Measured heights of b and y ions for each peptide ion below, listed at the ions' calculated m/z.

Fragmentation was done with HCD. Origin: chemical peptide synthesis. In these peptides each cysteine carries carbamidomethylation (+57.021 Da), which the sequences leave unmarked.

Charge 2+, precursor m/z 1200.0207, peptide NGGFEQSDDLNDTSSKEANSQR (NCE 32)
172.072 ... 2400 = b2
175.119 ... 2700 = y1
229.093 ... 5298 = b3
303.178 ... 1500 = y2
376.162 ... 2100 = b4
390.210 ... 4700 = y3
504.252 ... 3401 = y4
505.204 ... 1500 = b5
575.290 ... 9102 = y5
704.332 ... 8198 = y6
782.864 ... 1500 = y14 2+
832.427 ... 3000 = y7
835.322 ... 1300 = b8
919.459 ... 3999 = y8
947.922 ... 2200 = y17 2+
1006.491 ... 7402 = y9
1012.444 ... 2000 = y18 2+
1107.539 ... 10000 = y10
1142.999 ... 1801 = y21 2+
1222.566 ... 5298 = y11
1336.609 ... 6299 = y12
1449.693 ... 4299 = y13
1564.720 ... 4299 = y14
1679.747 ... 2700 = y15
1766.779 ... 4800 = y16

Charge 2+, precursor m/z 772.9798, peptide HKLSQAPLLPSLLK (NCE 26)
147.113 ... 1379 = y1
260.197 ... 1207 = y2
266.161 ... 8965 = b2
379.245 ... 3276 = b3
466.277 ... 1035 = b4
494.801 ... 345 = b9 2+
557.366 ... 6377 = y5
586.843 ... 690 = b11 2+
594.336 ... 1897 = b5
643.385 ... 2241 = b12 2+
665.373 ... 4482 = b6
670.450 ... 345 = y6
699.927 ... 2759 = b13 2+
704.450 ... 4827 = y13 2+
875.510 ... 345 = b8
880.587 ... 5688 = y8
951.624 ... 2932 = y9
988.594 ... 5171 = b9
1079.682 ... 1552 = y10
1166.714 ... 4138 = y11
1279.798 ... 10000 = y12
1285.763 ... 1035 = b12

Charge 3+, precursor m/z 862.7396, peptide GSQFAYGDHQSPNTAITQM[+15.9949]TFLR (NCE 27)
145.061 ... 370 = b2
175.119 ... 1296 = y1
273.119 ... 2407 = b3
288.203 ... 555 = y2
406.210 ... 370 = y6 2+
420.188 ... 1296 = b4
435.271 ... 370 = y3
456.734 ... 1111 = y7 2+
491.225 ... 1296 = b5
513.276 ... 555 = y8 2+
536.319 ... 1111 = y4
654.288 ... 741 = b6
683.354 ... 2037 = y5
695.295 ... 741 = b13 2+
704.866 ... 2407 = y12 2+
745.818 ... 1482 = b14 2+
781.337 ... 1852 = b15 2+
811.413 ... 2778 = y6
812.412 ... 1296 = y14 2+
837.879 ... 926 = b16 2+
880.941 ... 370 = y15 2+
912.461 ... 10000 = y7
938.455 ... 370 = y16 2+
966.965 ... 2222 = y17 2+
1025.545 ... 5371 = y8
1048.497 ... 3333 = y18 2+
1084.016 ... 3704 = y19 2+
1091.454 ... 741 = b10
1096.582 ... 2407 = y9
1150.008 ... 370 = b21 2+
1157.550 ... 2407 = y20 2+
1178.486 ... 2964 = b11
1197.630 ... 926 = y10
1389.582 ... 370 = b13
1408.725 ... 926 = y12
1495.757 ... 555 = y13
1561.667 ... 741 = b15
1674.751 ... 555 = b16

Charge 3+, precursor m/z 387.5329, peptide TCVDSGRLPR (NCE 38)
175.119 ... 4800 = y1
262.086 ... 500 = b2
271.182 ... 200 = y4 2+
272.172 ... 2300 = y2
299.693 ... 400 = y5 2+
343.209 ... 10000 = y6 2+
385.256 ... 1700 = y3
400.722 ... 3101 = y7 2+
450.257 ... 3000 = y8 2+
530.272 ... 1700 = y9 2+
685.410 ... 200 = y6
800.437 ... 200 = y7

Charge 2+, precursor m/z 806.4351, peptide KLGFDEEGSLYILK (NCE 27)
147.113 ... 5000 = y1
242.186 ... 5000 = b2
260.197 ... 10000 = y2
373.281 ... 2500 = y3
561.303 ... 5000 = b5
620.298 ... 2500 = b11 2+
793.482 ... 2500 = y7
1051.567 ... 5000 = y9
1076.526 ... 5000 = b10
1166.594 ... 2500 = y10
1239.589 ... 7503 = b11
1352.673 ... 10000 = b12
1370.684 ... 10000 = y12
1465.757 ... 5000 = b13
1483.768 ... 5000 = y13

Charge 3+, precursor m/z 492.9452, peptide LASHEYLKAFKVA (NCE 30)
185.128 ... 5669 = b2
189.123 ... 2333 = y2
268.166 ... 667 = y5 2+
317.218 ... 1666 = y3
332.213 ... 1666 = y6 2+
409.219 ... 333 = b4
464.287 ... 1333 = y4
507.274 ... 667 = b9 2+
534.808 ... 1333 = y9 2+
535.324 ... 2333 = y5
538.262 ... 1333 = b5
580.809 ... 667 = b10 2+
603.338 ... 3667 = y10 2+
644.856 ... 3000 = b11 2+
646.854 ... 10000 = y11 2+
663.419 ... 2000 = y6
682.372 ... 7666 = y12 2+
694.390 ... 667 = b12 2+
701.325 ... 2666 = b6
814.409 ... 2000 = b7
939.566 ... 1000 = y8
1068.609 ... 1000 = y9

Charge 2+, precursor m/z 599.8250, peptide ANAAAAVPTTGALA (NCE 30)
186.087 ... 600 = b2
203.139 ... 3101 = y2
257.124 ... 2700 = b3
274.176 ... 300 = y3
328.162 ... 3201 = b4
399.199 ... 2300 = b5
432.245 ... 900 = y5
470.236 ... 4099 = b6
533.293 ... 200 = y6
569.304 ... 3501 = b7
630.346 ... 10000 = y7
729.414 ... 1600 = y8
800.451 ... 500 = y9
871.488 ... 500 = y10
925.474 ... 1000 = b11
996.511 ... 1200 = b12

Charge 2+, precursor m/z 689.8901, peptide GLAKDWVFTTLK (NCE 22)
147.113 ... 2500 = y1
171.113 ... 2300 = b2
242.150 ... 1300 = b3
260.197 ... 1100 = y2
361.245 ... 1400 = y3
370.245 ... 1400 = b4
462.292 ... 2100 = y4
485.272 ... 3701 = b5
569.319 ... 6499 = y9 2+
604.837 ... 9502 = y10 2+
609.361 ... 2800 = y5
671.351 ... 1700 = b6
708.429 ... 2100 = y6
770.420 ... 2700 = b7
894.508 ... 3799 = y7
917.488 ... 1700 = b8
1009.535 ... 10000 = y8
1018.536 ... 1100 = b9
1119.583 ... 1200 = b10
1137.630 ... 2400 = y9
1208.667 ... 2000 = y10
1232.667 ... 2100 = b11

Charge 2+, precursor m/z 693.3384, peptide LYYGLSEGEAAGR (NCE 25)
175.119 ... 100 = y1
232.140 ... 800 = y2
277.155 ... 6099 = b2
303.178 ... 600 = y3
374.215 ... 1100 = y4
440.218 ... 1100 = b3
445.222 ... 300 = y9 2+
497.239 ... 1801 = b4
503.257 ... 500 = y5
555.265 ... 7598 = y11 2+
560.279 ... 3899 = y6
610.324 ... 1400 = b5
636.796 ... 1100 = y12 2+
689.321 ... 2700 = y7
697.356 ... 400 = b6
776.353 ... 10000 = y8
826.398 ... 400 = b7
883.420 ... 100 = b8
889.437 ... 2100 = y9
946.459 ... 7798 = y10
1012.462 ... 200 = b9
1083.499 ... 100 = b10
1109.522 ... 8398 = y11
1154.536 ... 200 = b11
1272.585 ... 300 = y12

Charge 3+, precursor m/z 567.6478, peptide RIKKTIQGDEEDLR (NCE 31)
175.119 ... 800 = y1
263.695 ... 200 = b4 2+
270.192 ... 300 = b2
288.203 ... 10000 = y2
370.761 ... 1500 = b6 2+
398.287 ... 200 = b3
403.230 ... 500 = y3
434.790 ... 2100 = b7 2+
463.301 ... 500 = b8 2+
481.215 ... 400 = y8 2+
520.814 ... 1100 = b9 2+
526.382 ... 500 = b4
532.273 ... 500 = y4
537.757 ... 200 = y9 2+
585.336 ... 400 = b10 2+
627.430 ... 300 = b5
649.857 ... 400 = b11 2+
661.315 ... 1000 = y5
707.370 ... 9102 = b12 2+
716.376 ... 400 = y12 2+
740.514 ... 800 = b6
776.342 ... 800 = y6
833.364 ... 3899 = y7
868.573 ... 200 = b7
961.422 ... 1100 = y8
1074.506 ... 200 = y9

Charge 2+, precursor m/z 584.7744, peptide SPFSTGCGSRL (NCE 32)
185.092 ... 3401 = b2
288.203 ... 100 = y2
332.160 ... 2100 = b3
375.235 ... 100 = y3
375.682 ... 200 = y7 2+
419.193 ... 800 = b4
432.257 ... 900 = y4
492.732 ... 300 = y9 2+
519.227 ... 300 = b10 2+
520.240 ... 200 = b5
541.258 ... 3401 = y10 2+
592.287 ... 1000 = y5
649.309 ... 4399 = y6
750.356 ... 5000 = y7
837.388 ... 10000 = y8
984.457 ... 6099 = y9
1081.510 ... 200 = y10

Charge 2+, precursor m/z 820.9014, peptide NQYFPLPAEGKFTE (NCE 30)
148.060 ... 500 = y1
243.109 ... 10000 = b2
249.108 ... 500 = y2
406.172 ... 8501 = b3
439.716 ... 300 = y8 2+
524.271 ... 400 = y4
544.785 ... 200 = y10 2+
553.241 ... 800 = b4
581.293 ... 1000 = y5
650.293 ... 200 = b5
710.336 ... 700 = y6
763.377 ... 200 = b6
781.373 ... 300 = y7
860.430 ... 500 = b7
878.425 ... 5498 = y8
991.509 ... 600 = y9
1088.562 ... 4500 = y10
1235.631 ... 1500 = y11
1398.694 ... 600 = y12

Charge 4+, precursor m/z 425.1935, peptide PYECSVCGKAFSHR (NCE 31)
156.593 ... 200 = y2 2+
175.119 ... 2800 = y1
200.109 ... 300 = y3 2+
261.123 ... 2000 = b2
309.161 ... 200 = y5 2+
312.178 ... 900 = y2
321.492 ... 600 = y8 3+
373.209 ... 900 = y6 2+
390.166 ... 2500 = b3
399.210 ... 2200 = y3
401.720 ... 1801 = y7 2+
481.735 ... 10000 = y8 2+
531.269 ... 1100 = y9 2+
546.278 ... 3101 = y4
550.197 ... 1300 = b4
574.785 ... 900 = y10 2+
617.315 ... 6001 = y5
637.229 ... 1200 = b5
654.800 ... 600 = y11 2+
719.322 ... 300 = y12 2+
745.410 ... 800 = y6
802.432 ... 1300 = y7
962.463 ... 500 = y8

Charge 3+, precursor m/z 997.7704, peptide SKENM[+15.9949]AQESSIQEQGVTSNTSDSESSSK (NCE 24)
216.134 ... 278 = b2
234.145 ... 417 = y2
321.177 ... 833 = y3
408.209 ... 1528 = y4
606.255 ... 1111 = b5
615.260 ... 695 = y12 2+
624.284 ... 833 = y6
675.304 ... 1111 = b12 2+
677.292 ... 833 = b6
739.310 ... 972 = y7
739.825 ... 2084 = b13 2+
757.334 ... 695 = y15 2+
803.854 ... 1111 = b14 2+
805.351 ... 1666 = b7
821.856 ... 555 = y16 2+
826.342 ... 1528 = y8
832.365 ... 3333 = b15 2+
881.899 ... 3611 = b16 2+
885.885 ... 1250 = y17 2+
927.390 ... 2084 = y9
932.423 ... 1666 = b17 2+
934.393 ... 1111 = b8
975.939 ... 417 = b18 2+
1021.425 ... 972 = b9
1041.433 ... 3193 = y10
1083.484 ... 972 = b20 2+
1108.458 ... 695 = b10
1128.465 ... 5137 = y11
1158.010 ... 278 = y22 2+
1184.514 ... 278 = b22 2+
1193.528 ... 417 = y23 2+
1221.542 ... 2778 = b11
1229.513 ... 10000 = y12
1328.581 ... 1111 = y13
1349.600 ... 1250 = b12
1385.603 ... 4307 = y14
1478.643 ... 972 = b13
1513.661 ... 695 = y15
1606.701 ... 555 = b14
1642.704 ... 972 = y16
1762.791 ... 555 = b16
1770.762 ... 417 = y17